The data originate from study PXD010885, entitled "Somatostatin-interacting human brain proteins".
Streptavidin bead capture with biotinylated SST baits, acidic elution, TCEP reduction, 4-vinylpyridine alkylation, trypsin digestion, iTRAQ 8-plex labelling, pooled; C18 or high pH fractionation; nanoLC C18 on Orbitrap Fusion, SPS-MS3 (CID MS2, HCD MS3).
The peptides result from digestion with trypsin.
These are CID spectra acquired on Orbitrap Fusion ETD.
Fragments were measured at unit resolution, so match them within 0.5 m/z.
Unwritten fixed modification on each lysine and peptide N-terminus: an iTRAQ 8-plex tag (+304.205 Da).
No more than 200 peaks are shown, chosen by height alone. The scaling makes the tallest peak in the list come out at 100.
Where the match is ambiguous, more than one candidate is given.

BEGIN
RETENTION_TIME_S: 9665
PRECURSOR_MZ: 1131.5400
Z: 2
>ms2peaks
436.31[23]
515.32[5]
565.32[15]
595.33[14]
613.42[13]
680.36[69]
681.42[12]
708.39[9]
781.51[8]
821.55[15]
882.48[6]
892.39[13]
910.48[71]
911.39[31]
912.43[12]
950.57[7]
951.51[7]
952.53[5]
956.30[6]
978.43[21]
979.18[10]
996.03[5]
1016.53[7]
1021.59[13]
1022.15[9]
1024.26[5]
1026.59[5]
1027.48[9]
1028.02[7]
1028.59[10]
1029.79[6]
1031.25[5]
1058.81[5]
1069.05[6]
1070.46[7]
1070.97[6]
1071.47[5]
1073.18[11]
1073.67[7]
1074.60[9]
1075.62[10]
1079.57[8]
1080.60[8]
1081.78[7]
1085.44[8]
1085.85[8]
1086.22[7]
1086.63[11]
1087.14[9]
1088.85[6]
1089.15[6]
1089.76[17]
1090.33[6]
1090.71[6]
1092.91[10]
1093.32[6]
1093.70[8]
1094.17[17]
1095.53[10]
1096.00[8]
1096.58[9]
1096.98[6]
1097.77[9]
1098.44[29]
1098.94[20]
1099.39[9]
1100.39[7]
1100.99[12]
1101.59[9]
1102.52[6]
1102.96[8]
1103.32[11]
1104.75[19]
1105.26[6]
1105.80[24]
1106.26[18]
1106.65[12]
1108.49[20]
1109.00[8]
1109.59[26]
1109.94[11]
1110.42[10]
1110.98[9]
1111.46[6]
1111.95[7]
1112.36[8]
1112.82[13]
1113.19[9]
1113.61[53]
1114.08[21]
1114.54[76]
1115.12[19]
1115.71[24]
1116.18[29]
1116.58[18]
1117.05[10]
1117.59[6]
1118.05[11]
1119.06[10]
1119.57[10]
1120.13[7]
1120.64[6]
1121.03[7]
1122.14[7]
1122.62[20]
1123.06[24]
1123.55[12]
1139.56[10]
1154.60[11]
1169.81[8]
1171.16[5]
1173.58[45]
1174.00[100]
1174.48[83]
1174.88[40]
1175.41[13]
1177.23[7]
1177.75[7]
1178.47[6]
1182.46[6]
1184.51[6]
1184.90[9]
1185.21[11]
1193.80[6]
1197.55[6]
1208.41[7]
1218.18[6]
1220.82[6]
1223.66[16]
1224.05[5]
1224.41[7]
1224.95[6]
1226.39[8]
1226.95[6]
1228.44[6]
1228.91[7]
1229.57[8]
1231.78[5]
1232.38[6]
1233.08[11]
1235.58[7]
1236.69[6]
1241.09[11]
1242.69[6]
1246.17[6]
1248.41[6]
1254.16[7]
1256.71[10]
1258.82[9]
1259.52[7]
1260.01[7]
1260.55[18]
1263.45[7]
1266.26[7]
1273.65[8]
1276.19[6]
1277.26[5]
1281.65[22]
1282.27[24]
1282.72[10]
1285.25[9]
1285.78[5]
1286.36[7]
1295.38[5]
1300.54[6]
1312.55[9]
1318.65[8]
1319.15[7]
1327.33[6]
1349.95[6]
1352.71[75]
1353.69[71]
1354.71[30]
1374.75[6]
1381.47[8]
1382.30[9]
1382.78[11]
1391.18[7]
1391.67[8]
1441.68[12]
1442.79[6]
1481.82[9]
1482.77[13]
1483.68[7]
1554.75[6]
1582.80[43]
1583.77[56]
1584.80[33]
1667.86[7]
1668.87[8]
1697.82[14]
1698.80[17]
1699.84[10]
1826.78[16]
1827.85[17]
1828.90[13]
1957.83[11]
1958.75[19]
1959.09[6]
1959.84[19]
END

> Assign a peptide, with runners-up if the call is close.
MEDTEPFSAELLSAMMR [99%]

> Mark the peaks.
[(436.31, "b1"), (565.32, "b2"), (595.33, "y5"), (680.36, "b3"), (681.42, "b3 iso1"), (708.39, "y6"), (781.51, "b4"), (821.55, "y7"), (882.48, "a5"), (892.39, "b5-18"), (910.48, "b5"), (911.39, "b5 iso1"), (950.57, "y8"), (1021.59, "y9"), (1108.49, "y10"), (1122.62, "p-18(2+)"), (1154.60, "b7"), (1223.66, "b8-18"), (1312.55, "b9"), (1352.71, "y12"), (1353.69, "y12 iso1"), (1441.68, "b10"), (1442.79, "b10 iso1"), (1481.82, "y13"), (1554.75, "b11"), (1582.80, "y14"), (1667.86, "b12"), (1668.87, "b12 iso1"), (1697.82, "y15"), (1698.80, "y15 iso1"), (1826.78, "y16"), (1827.85, "y16 iso1")]

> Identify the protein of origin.
Guanine nucleotide-binding protein G(o) subunit alpha (GNAO1, P09471), residues 114 to 130.

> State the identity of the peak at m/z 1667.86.
The peak at m/z 1667.86 is b12: the first 12 residues (MEDTEPFSAELL), charge 1+.

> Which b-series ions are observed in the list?
b1, b2, b3, b4, b5, b7, b9, b10, b11 and b12.

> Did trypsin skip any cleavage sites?
Missed sites: 0.